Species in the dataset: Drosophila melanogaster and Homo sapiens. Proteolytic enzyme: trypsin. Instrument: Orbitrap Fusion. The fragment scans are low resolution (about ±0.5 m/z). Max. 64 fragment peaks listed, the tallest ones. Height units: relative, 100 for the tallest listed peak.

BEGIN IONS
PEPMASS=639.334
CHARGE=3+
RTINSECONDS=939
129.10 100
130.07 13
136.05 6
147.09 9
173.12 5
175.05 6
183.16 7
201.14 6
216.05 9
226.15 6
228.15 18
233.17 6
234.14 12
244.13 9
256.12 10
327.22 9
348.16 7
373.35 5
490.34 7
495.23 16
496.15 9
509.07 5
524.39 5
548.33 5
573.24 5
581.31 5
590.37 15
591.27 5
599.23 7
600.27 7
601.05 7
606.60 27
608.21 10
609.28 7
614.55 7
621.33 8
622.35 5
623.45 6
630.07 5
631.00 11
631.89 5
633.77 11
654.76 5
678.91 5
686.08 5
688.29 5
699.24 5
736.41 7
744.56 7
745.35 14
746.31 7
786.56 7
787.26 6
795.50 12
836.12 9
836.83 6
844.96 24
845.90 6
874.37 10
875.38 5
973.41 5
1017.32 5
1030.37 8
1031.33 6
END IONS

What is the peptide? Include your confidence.
VKVTNENTGVEHIFNSK (0.99)

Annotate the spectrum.
- 129.10: y1-H2O
- 147.09: y1
- 216.05: y2-H2O
- 228.15: b2
- 234.14: y2
- 327.22: b3
- 348.16: y3
- 495.23: y4
- 524.39: b5-H2O
- 590.37: y5-H2O
- 606.60: y16 3+
- 608.21: y5
- 623.45: y11 2+
- 654.76: b12 2+
- 745.35: y6
- 746.31: y6 M+1
- 795.50: y14 2+
- 836.12: y15-H2O 2+
- 844.96: y15 2+
- 874.37: y7
- 875.38: y7 M+1
- 973.41: y8
- 1030.37: y9
- 1031.33: y9 M+1

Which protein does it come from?
GEO12024p1 (Dmel\CG15019, Q9VZC8, Drosophila melanogaster), residues 86 to 102.

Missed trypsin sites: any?
1 missed, following K2.

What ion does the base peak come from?
m/z 129.10 is y1-H2O: the last residue (K), charge 1+ after loss of water.

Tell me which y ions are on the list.
y1, y2, y3, y4, y5, y6, y7, y8, y9, y11, y14, y15 and y16.